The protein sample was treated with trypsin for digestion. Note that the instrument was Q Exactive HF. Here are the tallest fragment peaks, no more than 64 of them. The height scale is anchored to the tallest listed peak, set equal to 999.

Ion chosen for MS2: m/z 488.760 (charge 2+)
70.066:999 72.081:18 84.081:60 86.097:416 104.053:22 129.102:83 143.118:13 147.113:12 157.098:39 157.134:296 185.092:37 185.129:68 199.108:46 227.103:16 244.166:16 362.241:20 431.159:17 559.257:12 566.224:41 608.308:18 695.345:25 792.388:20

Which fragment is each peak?
y1 147.11
y3 362.24
y5 608.31
y6 695.35
y7 792.39
b2 185.13
y1-H2O 129.10
a2 157.13
int(PS-CO) 157.10
int(PS) 185.09
int(PSMD) 431.16
int(PSMDK) 559.26
immonium P 70.07
immonium K-NH3 84.08
immonium L/I 86.10
immonium M 104.05

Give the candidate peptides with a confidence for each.
AIPSMDKSK - 99%

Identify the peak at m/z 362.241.
mz=362.241; ion=y3; description=the last 3 residues (KSK), charge 1+

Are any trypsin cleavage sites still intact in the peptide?
After K7; 1 in total.